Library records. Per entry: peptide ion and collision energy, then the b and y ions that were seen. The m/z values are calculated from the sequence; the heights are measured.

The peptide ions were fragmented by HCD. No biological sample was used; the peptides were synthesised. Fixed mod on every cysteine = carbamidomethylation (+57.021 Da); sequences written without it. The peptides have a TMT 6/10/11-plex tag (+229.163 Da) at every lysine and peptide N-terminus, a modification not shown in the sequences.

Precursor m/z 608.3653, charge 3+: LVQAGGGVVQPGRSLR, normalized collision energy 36
m/z=175.119, rel=58, label=y1
m/z=288.203, rel=6, label=y2
m/z=343.209, rel=20, label=y6++
m/z=343.254, rel=46, label=b1
m/z=375.235, rel=9, label=y3
m/z=407.238, rel=12, label=y7++
m/z=442.323, rel=29, label=b2
m/z=456.772, rel=14, label=y8++
m/z=506.307, rel=4, label=y9++
m/z=531.336, rel=2, label=y4
m/z=534.817, rel=5, label=y10++
m/z=563.328, rel=7, label=y11++
m/z=570.381, rel=30, label=b3
m/z=588.358, rel=4, label=y5
m/z=591.839, rel=17, label=y12++
m/z=627.357, rel=27, label=y13++
m/z=641.418, rel=16, label=b4
m/z=685.410, rel=33, label=y6
m/z=691.387, rel=44, label=y14++
m/z=698.440, rel=9, label=b5
m/z=724.930, rel=9, label=b13++
m/z=740.921, rel=82, label=y15++
m/z=755.461, rel=13, label=b6
m/z=768.446, rel=18, label=b14++
m/z=812.483, rel=100, label=b7
m/z=813.469, rel=42, label=y7
m/z=824.988, rel=40, label=b15++
m/z=911.551, rel=72, label=b8
m/z=912.537, rel=33, label=y8
m/z=1010.620, rel=27, label=b9
m/z=1011.606, rel=12, label=y9
m/z=1125.649, rel=3, label=y11
m/z=1138.678, rel=11, label=b10
m/z=1182.670, rel=6, label=y12
m/z=1253.707, rel=5, label=y13
m/z=1381.766, rel=3, label=y14

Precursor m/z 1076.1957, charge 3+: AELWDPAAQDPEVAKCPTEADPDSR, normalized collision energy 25
m/z=262.151, rel=33, label=y2
m/z=474.231, rel=67, label=y4
m/z=844.440, rel=50, label=b5
m/z=950.967, rel=100, label=y15++
m/z=1192.073, rel=50, label=y20++
m/z=1326.653, rel=50, label=b10
m/z=1377.178, rel=50, label=b21++

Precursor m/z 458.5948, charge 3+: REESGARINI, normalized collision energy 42
m/z=132.102, rel=29, label=y1
m/z=193.639, rel=55, label=b1++
m/z=246.145, rel=23, label=y2
m/z=258.161, rel=35, label=b2++
m/z=322.682, rel=65, label=b3++
m/z=366.198, rel=13, label=b4++
m/z=394.709, rel=71, label=b5++
m/z=430.227, rel=100, label=b6++
m/z=508.278, rel=16, label=b7++
m/z=515.330, rel=13, label=y4
m/z=564.820, rel=16, label=b8++
m/z=586.367, rel=13, label=y5
m/z=643.389, rel=45, label=y6
m/z=730.421, rel=39, label=y7
m/z=788.410, rel=6, label=b5
m/z=859.447, rel=32, label=b6
m/z=988.506, rel=10, label=y9

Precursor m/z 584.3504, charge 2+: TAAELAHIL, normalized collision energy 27
m/z=245.186, rel=3, label=y2
m/z=382.245, rel=6, label=y3
m/z=453.282, rel=1, label=y4
m/z=462.261, rel=100, label=b7++
m/z=518.803, rel=45, label=b8++
m/z=602.335, rel=3, label=b4
m/z=715.419, rel=3, label=b5
m/z=786.456, rel=18, label=b6
m/z=923.515, rel=2, label=b7

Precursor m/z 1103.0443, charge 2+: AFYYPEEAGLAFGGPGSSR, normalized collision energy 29
m/z=175.119, rel=6, label=y1
m/z=301.207, rel=29, label=b1
m/z=448.276, rel=29, label=b2
m/z=611.339, rel=53, label=b3
m/z=617.300, rel=6, label=y7
m/z=764.369, rel=6, label=y8
m/z=774.402, rel=71, label=b4
m/z=835.406, rel=6, label=y9
m/z=1000.498, rel=6, label=b6
m/z=1005.511, rel=12, label=y11
m/z=1076.548, rel=18, label=y12
m/z=1129.540, rel=12, label=b7
m/z=1205.591, rel=12, label=y13
m/z=1257.599, rel=6, label=b9
m/z=1370.683, rel=6, label=b10
m/z=1431.686, rel=100, label=y15
m/z=1441.720, rel=6, label=b11
m/z=1594.750, rel=29, label=y16
m/z=1757.813, rel=18, label=y17
m/z=1904.881, rel=12, label=y18

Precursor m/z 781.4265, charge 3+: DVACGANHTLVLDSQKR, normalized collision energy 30
m/z=175.119, rel=29, label=y1
m/z=345.197, rel=44, label=b1
m/z=374.237, rel=100, label=y4++
m/z=431.751, rel=3, label=y5++
m/z=444.266, rel=24, label=b2
m/z=515.303, rel=21, label=b3
m/z=527.750, rel=32, label=b8++
m/z=537.827, rel=3, label=y7++
m/z=578.274, rel=44, label=b9++
m/z=594.369, rel=6, label=y8++
m/z=634.816, rel=26, label=b10++
m/z=644.893, rel=12, label=y9++
m/z=675.333, rel=15, label=b4
m/z=684.351, rel=21, label=b11++
m/z=713.422, rel=18, label=y10++
m/z=732.355, rel=18, label=b5
m/z=740.893, rel=6, label=b12++
m/z=747.467, rel=44, label=y4
m/z=798.406, rel=9, label=b13++
m/z=803.392, rel=26, label=b6
m/z=834.473, rel=12, label=y13++
m/z=862.494, rel=24, label=y5
m/z=914.488, rel=18, label=y14++
m/z=917.435, rel=65, label=b7
m/z=950.007, rel=24, label=y15++
m/z=975.578, rel=41, label=y6
m/z=999.541, rel=24, label=y16++
m/z=1054.494, rel=9, label=b8
m/z=1074.647, rel=35, label=y7
m/z=1084.580, rel=32, label=b16++
m/z=1155.541, rel=6, label=b9
m/z=1187.731, rel=35, label=y8
m/z=1288.779, rel=29, label=y9
m/z=1367.694, rel=9, label=b11
m/z=1595.805, rel=18, label=b13

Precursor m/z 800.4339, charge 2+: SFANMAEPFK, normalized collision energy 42
m/z=317.202, rel=65, label=b1
m/z=376.276, rel=67, label=y1
m/z=464.271, rel=53, label=b2
m/z=523.344, rel=16, label=y2
m/z=535.308, rel=35, label=b3
m/z=620.397, rel=100, label=y3
m/z=649.351, rel=74, label=b4
m/z=749.440, rel=10, label=y4
m/z=780.391, rel=39, label=b5
m/z=820.477, rel=9, label=y5
m/z=851.428, rel=26, label=b6
m/z=951.517, rel=4, label=y6
m/z=980.471, rel=18, label=b7
m/z=1065.560, rel=1, label=y7

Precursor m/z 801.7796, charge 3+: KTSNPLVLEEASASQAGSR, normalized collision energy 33
m/z=175.119, rel=4, label=y1
m/z=294.218, rel=1, label=b1++
m/z=319.172, rel=3, label=y3
m/z=344.742, rel=2, label=b2++
m/z=388.258, rel=4, label=b3++
m/z=390.210, rel=3, label=y4
m/z=445.279, rel=47, label=b4++
m/z=493.805, rel=32, label=b5++
m/z=518.268, rel=3, label=y5
m/z=550.347, rel=100, label=b6++
m/z=587.428, rel=2, label=b1
m/z=599.882, rel=79, label=b7++
m/z=605.300, rel=10, label=y6
m/z=656.424, rel=27, label=b8++
m/z=676.337, rel=8, label=y7
m/z=720.945, rel=19, label=b9++
m/z=763.369, rel=19, label=y8
m/z=775.508, rel=2, label=b3
m/z=785.466, rel=15, label=b10++
m/z=820.985, rel=6, label=b11++
m/z=834.406, rel=20, label=y9
m/z=864.501, rel=2, label=b12++
m/z=889.551, rel=10, label=b4
m/z=963.449, rel=17, label=y10
m/z=1092.492, rel=19, label=y11
m/z=1099.688, rel=3, label=b6
m/z=1198.756, rel=3, label=b7
m/z=1205.576, rel=22, label=y12
m/z=1304.644, rel=10, label=y13
m/z=1417.728, rel=1, label=y14
m/z=1514.781, rel=2, label=y15

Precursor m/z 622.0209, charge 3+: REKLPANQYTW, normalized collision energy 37
m/z=205.097, rel=25, label=y1
m/z=306.145, rel=19, label=y2
m/z=386.271, rel=2, label=b1
m/z=436.790, rel=4, label=b3++
m/z=493.332, rel=11, label=b4++
m/z=515.314, rel=2, label=b2
m/z=541.858, rel=5, label=b5++
m/z=577.377, rel=12, label=b6++
m/z=634.398, rel=90, label=b7++
m/z=698.427, rel=100, label=b8++
m/z=779.959, rel=16, label=b9++
m/z=830.483, rel=4, label=b10++
m/z=985.656, rel=3, label=b4
m/z=1267.789, rel=7, label=b7
m/z=1395.847, rel=1, label=b8

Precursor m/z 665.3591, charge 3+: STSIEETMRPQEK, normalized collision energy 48
m/z=317.202, rel=55, label=b1
m/z=365.718, rel=6, label=y4++
m/z=376.276, rel=58, label=y1
m/z=418.250, rel=34, label=b2
m/z=505.282, rel=100, label=b3
m/z=509.289, rel=4, label=y6++
m/z=559.813, rel=7, label=y7++
m/z=618.366, rel=48, label=b4
m/z=633.377, rel=27, label=y3
m/z=730.430, rel=89, label=y4
m/z=747.409, rel=54, label=b5
m/z=788.914, rel=3, label=y11++
m/z=839.438, rel=4, label=y12++
m/z=876.451, rel=41, label=b6
m/z=977.499, rel=13, label=b7
m/z=1108.539, rel=4, label=b8
m/z=1247.661, rel=4, label=y8

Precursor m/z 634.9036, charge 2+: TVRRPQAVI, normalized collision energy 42
m/z=132.102, rel=12, label=y1
m/z=231.170, rel=23, label=y2
m/z=331.218, rel=50, label=b1
m/z=371.748, rel=31, label=b4++
m/z=420.274, rel=12, label=b5++
m/z=430.286, rel=34, label=b2
m/z=469.798, rel=12, label=y8++
m/z=484.304, rel=53, label=b6++
m/z=519.822, rel=50, label=b7++
m/z=527.319, rel=30, label=y5
m/z=569.356, rel=100, label=b8++
m/z=586.387, rel=31, label=b3
m/z=683.420, rel=59, label=y6
m/z=742.489, rel=16, label=b4
m/z=839.521, rel=9, label=y7
m/z=938.589, rel=12, label=y8

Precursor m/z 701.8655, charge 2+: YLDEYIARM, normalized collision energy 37
m/z=150.058, rel=4, label=y1
m/z=306.159, rel=7, label=y2
m/z=377.197, rel=8, label=y3
m/z=393.234, rel=39, label=b1
m/z=490.281, rel=5, label=y4
m/z=506.318, rel=17, label=b2
m/z=621.345, rel=92, label=b3
m/z=627.340, rel=16, label=b8++
m/z=653.344, rel=33, label=y5
m/z=750.387, rel=100, label=b4
m/z=782.387, rel=75, label=y6
m/z=897.413, rel=16, label=y7
m/z=913.450, rel=89, label=b5
m/z=1010.498, rel=22, label=y8
m/z=1026.535, rel=22, label=b6
m/z=1097.572, rel=16, label=b7